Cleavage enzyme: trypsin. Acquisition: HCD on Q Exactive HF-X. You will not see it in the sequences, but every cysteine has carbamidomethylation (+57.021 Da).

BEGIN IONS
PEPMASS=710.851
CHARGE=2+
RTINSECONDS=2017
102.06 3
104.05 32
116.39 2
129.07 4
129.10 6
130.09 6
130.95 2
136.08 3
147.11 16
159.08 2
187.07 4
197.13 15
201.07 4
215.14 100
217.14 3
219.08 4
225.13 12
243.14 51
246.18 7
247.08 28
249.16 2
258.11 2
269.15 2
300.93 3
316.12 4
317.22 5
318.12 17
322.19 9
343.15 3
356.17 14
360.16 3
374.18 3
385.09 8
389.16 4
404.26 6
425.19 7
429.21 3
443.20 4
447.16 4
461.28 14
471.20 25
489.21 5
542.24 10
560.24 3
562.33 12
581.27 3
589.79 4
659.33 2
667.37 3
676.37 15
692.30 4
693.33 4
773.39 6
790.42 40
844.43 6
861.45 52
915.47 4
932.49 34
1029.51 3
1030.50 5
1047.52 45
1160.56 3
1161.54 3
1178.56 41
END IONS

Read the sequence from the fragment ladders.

Given a precursor m/z of 710.851 and a charge of 2+, the neutral mass equals 1419.687 Da.

y-ion ladder, read starting at the C-terminus, from H2O plus a proton (19.018):
y1 147.11: +128.09 = K
y2 246.18: +99.07 = V
y3 317.22: +71.04 = A
y4 404.26: +87.04 = S
y5 461.28: +57.02 = G
y6 562.33: +101.05 = T
y7 676.37: +114.04 = N
y8 790.42: +114.05 = N
y9 861.45: +71.03 = A
y10 932.49: +71.04 = A
y11 1047.52: +115.03 = D
y12 1178.56: +131.04 = M
Step from the final y ion to the whole peptide (MH+): 242.13 = tentatively E + L/I, or K + N, order unknown

b series read N-terminus first; origin at a proton (1.007):
b2 243.14: +242.13 = tentatively E + L/I, or K + N, order unknown
b3 374.18: +131.04 = M
b4 489.21: +115.03 = D
b5 560.24: +71.03 = A

Reading, N- to C-terminus: [gap 242.13]MDAANNTGSAVK (unresolved stretches are given as masses).

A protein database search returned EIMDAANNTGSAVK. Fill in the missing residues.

The gap of 242.13 is EI, calculated 242.127.
The peptide's calculated mass is 1419.666 Da.

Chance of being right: 0.99
Identified fragments: 147.11: y1 +K; 246.18: y2 +V; 317.22: y3 +A; 404.26: y4 +S; 461.28: y5 +G; 562.33: y6 +T; 676.37: y7 +N; 790.42: y8 +N; 861.45: y9 +A; 932.49: y10 +A; 1047.52: y11 +D; 1178.56: y12 +M; 589.79: y12^2; 243.14: b2 +EI; 374.18: b3 +M; 489.21: b4 +D; 560.24: b5 +A; 129.10: y1-18; 130.09: y1-17; 773.39: y8-17; 844.43: y9-17; 915.47: y10-17; 1029.51: y11-18; 1030.50: y11-17; 1160.56: y12-18; 1161.54: y12-17; 581.27: y12-17^2; 225.13: b2-18; 356.17: b3-18; 471.20: b4-18; 542.24: b5-18; 102.06: a1; 215.14: a2; 159.08: int TG; 187.07: int DA; 219.08: int MD-28; 247.08: int MD; 258.11: int DAA; 318.12: int MDA; 360.16: int IMD; 389.16: int MDAA; 104.05: imm. M